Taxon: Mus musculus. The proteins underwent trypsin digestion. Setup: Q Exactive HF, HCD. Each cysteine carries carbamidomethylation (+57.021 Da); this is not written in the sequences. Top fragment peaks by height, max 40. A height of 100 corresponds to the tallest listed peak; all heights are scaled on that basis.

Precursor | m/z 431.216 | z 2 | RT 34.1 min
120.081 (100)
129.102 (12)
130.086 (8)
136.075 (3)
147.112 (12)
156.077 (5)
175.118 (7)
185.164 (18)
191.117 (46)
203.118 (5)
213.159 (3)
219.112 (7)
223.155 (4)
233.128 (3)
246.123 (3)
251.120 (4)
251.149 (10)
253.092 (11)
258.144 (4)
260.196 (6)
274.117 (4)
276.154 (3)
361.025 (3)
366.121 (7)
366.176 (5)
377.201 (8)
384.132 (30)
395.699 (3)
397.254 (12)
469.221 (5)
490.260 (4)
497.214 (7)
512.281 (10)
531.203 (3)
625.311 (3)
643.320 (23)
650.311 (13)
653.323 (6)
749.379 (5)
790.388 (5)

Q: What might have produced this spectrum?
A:
* AFMDHLK (near certain)

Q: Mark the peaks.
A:
- 147.112: y1
- 260.196: y2
- 397.254: y3
- 512.281: y4
- 643.320: y5
- 790.388: y6
- 395.699: y6^2+
- 219.112: b2
- 129.102: y1-H2O
- 130.086: y1-NH3
- 625.311: y5-H2O
- 191.117: a2
- 223.155: int. HL-CO
- 251.149: int. HL
- 253.092: int. DH
- 366.176: int. DHL
- 384.132: int. MDH
- 497.214: int. MDHL
- 531.203: int. FMDH
- 120.081: F immonium

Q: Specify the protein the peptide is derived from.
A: SRC kinase signaling inhibitor 1 (Srcin1, Q9QWI6), residues 116 to 122; it is shared, with other genes numbering 1.